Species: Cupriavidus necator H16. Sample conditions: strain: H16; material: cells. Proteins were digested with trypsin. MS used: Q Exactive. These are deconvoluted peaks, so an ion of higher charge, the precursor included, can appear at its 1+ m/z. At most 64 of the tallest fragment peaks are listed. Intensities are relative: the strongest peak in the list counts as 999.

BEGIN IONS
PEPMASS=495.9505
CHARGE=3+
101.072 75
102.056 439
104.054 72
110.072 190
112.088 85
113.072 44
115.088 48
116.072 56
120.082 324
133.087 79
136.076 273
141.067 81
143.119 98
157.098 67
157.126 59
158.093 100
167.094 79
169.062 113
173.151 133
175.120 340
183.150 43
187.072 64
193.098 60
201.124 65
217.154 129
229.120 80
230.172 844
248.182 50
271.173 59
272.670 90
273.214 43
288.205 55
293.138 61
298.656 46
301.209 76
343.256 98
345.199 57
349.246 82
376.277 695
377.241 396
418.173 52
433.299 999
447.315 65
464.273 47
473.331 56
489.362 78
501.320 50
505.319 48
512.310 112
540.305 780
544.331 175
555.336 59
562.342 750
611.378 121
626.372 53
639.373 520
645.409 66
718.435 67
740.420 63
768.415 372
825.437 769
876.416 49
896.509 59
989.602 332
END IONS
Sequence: (tmt)-FYVEGVEGK(tmt), 0.99
Monoisotopic mass: 1484.8281 Da | Mass error: +1.1 ppm | Explained intensity: 72% | Backbone bonds with an ion: 8 of 8 | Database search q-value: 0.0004 | Organism: Cupriavidus necator | Stretches of unproven order: none
Ion assignments: 376.277: y(1) +K(tmt), 433.299: y(2) +G, 217.154: y(2)^2+, 562.342: y(3) +E, 718.435: y(5) +GV, 377.241: b(1) +(tmt)-F, 540.305: b(2) +Y, 639.373: b(3) +V, 768.415: b(4) +E, 825.437: b(5) +G, 544.331: y(3)-H2O, 272.670: y(3)-H2O^2+, 349.246: a(1), 512.310: a(2), 611.378: a(3), 740.420: a(4), 157.098: internal GV, 169.062: internal EG-H2O, 187.072: internal EG, 201.124: internal VE-CO, 229.120: internal VE, 102.056: Imm-E, 120.082: Imm-F, 136.076: Imm-Y, 230.172: tag ion